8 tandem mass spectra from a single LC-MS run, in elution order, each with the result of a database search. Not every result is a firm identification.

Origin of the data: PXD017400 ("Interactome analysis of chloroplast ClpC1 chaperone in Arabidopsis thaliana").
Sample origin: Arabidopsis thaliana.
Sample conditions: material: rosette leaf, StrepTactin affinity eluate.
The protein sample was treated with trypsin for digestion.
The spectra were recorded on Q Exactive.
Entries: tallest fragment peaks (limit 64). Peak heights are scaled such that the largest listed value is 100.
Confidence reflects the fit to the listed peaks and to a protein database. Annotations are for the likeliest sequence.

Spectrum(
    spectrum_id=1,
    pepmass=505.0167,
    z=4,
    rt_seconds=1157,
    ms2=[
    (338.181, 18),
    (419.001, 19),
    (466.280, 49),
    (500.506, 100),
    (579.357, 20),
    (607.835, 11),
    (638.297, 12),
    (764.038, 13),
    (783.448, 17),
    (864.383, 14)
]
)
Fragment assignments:
338.181 → y2
466.280 → y3
579.357 → y4
783.448 → y6
864.383 → b7
500.506 → precursor-H2O(4+)
Top candidate: QC[Carbamidomethyl]FRSNAKEIGFIKYR
P(correct): 0.90
Mods: carbamidomethylation on C2; Explained intensity: 80%

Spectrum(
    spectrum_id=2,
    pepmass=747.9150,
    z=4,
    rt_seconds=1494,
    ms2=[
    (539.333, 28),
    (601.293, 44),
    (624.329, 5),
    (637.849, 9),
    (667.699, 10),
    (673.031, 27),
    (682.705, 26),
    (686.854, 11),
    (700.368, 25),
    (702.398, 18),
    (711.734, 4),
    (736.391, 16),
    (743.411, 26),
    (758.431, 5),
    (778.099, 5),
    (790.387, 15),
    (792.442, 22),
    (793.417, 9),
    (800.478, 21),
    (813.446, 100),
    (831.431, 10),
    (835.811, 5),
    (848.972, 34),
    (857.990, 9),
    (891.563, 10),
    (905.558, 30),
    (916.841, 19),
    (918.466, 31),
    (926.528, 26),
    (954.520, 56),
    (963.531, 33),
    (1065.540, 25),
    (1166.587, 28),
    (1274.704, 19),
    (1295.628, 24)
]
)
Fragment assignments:
601.293 → y5
700.368 → y6
813.446 → y7
926.528 → y8
1274.704 → y11
637.849 → y11(2+)
800.478 → y14(2+)
857.990 → b14(2+)
963.531 → b16(2+)
686.854 → b11-NH3(2+)
736.391 → b12-NH3(2+)
792.442 → b13-H2O(2+)
848.972 → b14-H2O(2+)
954.520 → b16-H2O(2+)
743.411 → precursor-H2O(4+)
Top candidate: QLEDLQIQRQHVIIPNHILVPEAER
P(correct): 0.90
Mods: none; Explained intensity: 58%

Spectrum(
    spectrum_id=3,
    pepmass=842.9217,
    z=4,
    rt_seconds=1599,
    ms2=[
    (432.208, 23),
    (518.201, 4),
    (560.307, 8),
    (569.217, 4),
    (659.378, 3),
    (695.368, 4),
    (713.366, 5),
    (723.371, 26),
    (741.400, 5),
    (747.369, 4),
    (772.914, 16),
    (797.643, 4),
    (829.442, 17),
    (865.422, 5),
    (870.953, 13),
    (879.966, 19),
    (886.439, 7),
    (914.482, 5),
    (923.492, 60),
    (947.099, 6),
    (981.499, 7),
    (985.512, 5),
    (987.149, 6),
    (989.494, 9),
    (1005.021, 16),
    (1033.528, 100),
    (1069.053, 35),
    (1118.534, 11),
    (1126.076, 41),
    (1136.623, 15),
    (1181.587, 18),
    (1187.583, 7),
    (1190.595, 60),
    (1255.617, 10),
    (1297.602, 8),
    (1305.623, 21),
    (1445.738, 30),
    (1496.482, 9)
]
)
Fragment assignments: no assignments
Top candidate: no confident match

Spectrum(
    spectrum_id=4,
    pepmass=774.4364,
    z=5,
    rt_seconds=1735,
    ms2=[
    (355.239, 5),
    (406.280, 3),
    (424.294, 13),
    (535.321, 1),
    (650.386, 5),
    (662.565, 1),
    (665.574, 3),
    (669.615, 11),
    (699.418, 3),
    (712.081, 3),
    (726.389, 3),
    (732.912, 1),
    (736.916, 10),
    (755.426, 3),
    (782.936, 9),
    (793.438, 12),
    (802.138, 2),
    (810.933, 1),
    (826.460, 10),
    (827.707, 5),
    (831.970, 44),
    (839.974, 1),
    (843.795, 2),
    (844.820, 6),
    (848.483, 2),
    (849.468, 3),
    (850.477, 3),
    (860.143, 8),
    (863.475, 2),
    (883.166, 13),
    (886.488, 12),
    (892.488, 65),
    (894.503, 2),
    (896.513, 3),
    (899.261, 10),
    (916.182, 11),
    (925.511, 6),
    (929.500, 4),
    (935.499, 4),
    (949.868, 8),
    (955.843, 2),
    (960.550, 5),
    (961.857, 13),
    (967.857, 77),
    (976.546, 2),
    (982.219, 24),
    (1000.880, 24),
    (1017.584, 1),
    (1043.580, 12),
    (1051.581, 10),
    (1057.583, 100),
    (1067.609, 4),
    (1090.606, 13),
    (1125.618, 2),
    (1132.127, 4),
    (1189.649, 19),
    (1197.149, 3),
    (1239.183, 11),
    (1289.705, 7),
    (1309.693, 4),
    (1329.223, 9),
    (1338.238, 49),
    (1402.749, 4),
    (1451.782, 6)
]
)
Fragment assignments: no assignments
Top candidate: no reliable match

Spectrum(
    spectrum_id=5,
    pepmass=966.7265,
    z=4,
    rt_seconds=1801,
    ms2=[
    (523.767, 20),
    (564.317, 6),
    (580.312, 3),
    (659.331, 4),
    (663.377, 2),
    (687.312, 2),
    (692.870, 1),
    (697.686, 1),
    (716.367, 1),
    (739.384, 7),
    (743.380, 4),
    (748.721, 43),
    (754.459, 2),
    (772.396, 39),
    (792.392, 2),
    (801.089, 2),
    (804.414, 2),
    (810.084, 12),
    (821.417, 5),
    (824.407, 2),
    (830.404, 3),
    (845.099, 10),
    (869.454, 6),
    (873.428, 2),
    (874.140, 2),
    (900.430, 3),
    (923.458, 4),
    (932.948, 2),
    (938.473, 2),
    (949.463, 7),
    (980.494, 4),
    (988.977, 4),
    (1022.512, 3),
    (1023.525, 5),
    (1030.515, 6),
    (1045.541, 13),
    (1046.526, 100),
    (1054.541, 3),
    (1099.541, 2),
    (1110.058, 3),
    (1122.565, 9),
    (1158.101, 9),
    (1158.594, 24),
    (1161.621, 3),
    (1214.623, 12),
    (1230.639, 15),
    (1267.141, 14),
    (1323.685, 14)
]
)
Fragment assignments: no assignments
Top candidate: no reliable match

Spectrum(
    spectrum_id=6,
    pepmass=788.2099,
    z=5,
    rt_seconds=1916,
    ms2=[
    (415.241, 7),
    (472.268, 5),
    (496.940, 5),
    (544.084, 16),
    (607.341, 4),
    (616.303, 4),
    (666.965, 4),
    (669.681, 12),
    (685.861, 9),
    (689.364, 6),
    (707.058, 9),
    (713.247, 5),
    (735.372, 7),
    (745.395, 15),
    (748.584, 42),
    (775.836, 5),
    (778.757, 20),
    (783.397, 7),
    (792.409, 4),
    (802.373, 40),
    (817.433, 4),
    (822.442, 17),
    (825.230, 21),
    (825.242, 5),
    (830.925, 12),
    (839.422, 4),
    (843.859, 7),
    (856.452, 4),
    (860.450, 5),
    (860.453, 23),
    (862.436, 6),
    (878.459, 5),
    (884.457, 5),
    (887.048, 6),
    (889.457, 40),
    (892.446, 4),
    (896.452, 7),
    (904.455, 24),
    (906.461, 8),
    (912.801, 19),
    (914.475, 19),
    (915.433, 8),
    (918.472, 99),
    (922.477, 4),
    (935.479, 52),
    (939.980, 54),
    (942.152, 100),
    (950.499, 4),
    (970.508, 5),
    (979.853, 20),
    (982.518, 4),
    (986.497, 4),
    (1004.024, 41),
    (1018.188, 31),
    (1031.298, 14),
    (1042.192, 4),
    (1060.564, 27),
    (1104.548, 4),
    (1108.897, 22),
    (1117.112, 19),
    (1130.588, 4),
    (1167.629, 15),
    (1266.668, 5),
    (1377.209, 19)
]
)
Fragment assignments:
607.341 → y10(2+)
496.940 → y12(3+)
830.925 → y14(2+)
904.455 → y15(2+)
939.980 → y16(2+)
1004.024 → y17(2+)
669.681 → y17(3+)
1060.564 → y18(2+)
1117.112 → y19(2+)
778.757 → y20(3+)
822.442 → y21(3+)
860.450 → y22(3+)
889.457 → y23(3+)
1377.209 → y24(2+)
918.472 → y24(3+)
942.152 → y25(3+)
979.853 → y26(3+)
1018.188 → y27(3+)
1108.897 → y31(3+)
748.584 → y35(5+)
1167.629 → b24(2+)
896.452 → y7-NH3
982.518 → b11-H2O
1130.588 → b23-NH3(2+)
Top candidate: VVPGFLGGSADLASSNMTLLKAFGDFQKATPEERNLR
P(correct): 0.99
Mods: none; Explained intensity: 62%

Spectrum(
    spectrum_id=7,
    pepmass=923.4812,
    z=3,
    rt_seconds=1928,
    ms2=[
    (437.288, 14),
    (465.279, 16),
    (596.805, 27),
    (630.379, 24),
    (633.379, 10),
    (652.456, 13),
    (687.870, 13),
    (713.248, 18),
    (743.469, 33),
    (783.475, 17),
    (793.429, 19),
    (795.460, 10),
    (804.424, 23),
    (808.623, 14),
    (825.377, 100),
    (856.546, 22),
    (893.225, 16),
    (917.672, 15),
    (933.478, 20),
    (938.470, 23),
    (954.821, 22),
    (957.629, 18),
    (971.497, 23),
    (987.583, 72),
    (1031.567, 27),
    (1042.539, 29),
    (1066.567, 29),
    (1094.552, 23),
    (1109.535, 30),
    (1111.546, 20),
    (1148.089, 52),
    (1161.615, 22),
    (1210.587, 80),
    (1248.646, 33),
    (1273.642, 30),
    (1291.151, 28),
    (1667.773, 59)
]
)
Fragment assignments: no assignments
Top candidate: unassigned

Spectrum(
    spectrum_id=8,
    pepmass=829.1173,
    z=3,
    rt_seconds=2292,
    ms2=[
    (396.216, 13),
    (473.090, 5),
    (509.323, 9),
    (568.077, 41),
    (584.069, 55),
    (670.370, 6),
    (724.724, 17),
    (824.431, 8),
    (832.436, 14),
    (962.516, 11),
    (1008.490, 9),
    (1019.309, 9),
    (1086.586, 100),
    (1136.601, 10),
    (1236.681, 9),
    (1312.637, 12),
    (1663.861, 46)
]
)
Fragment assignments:
1008.490 → y8
1136.601 → y9
1663.861 → y13
832.436 → y13(2+)
1086.586 → y18(2+)
724.724 → y18(3+)
Top candidate: [Acetyl]-ATVPGQLIWEIVKNNNC[Carbamidomethyl]FLVK
P(correct): 0.60
Close rivals: none of these (0.40)